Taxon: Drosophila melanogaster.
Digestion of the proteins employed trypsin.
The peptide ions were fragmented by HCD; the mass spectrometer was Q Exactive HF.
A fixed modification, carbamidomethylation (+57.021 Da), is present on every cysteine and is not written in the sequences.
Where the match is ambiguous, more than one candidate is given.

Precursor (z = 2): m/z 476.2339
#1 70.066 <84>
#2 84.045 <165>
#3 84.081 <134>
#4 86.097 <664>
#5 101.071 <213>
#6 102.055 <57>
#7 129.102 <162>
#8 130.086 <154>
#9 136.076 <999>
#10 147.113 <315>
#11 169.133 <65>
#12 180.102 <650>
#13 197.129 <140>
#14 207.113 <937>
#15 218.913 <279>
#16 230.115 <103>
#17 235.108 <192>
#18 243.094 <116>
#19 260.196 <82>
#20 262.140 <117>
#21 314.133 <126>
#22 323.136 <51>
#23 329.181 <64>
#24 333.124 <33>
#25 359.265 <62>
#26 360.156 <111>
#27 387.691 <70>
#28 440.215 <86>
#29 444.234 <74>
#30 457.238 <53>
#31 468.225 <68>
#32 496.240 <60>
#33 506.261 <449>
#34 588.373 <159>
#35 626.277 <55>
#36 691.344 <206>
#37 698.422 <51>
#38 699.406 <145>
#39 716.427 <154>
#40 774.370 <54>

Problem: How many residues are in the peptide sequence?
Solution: The peptide has 8 residues.

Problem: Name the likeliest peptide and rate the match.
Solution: {"LM(ox)GQPFDK": "confident"}

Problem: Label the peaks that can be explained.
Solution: 70.066 is immonium P | 84.045 is immonium Q-NH3 | 84.081 is immonium K-NH3 | 86.097 is immonium L/I | 101.071 is immonium Q | 129.102 is y1-H2O+ | 130.086 is y1-NH3+ | 147.113 is y1+ | 197.129 is b2-CH4SO+ | 262.140 is y2+ | 333.124 is int(M(ox)GQ) | 360.156 is int(PFD) | 444.234 is precursor-CH4SO++ | 506.261 is y4+ | 691.344 is y6+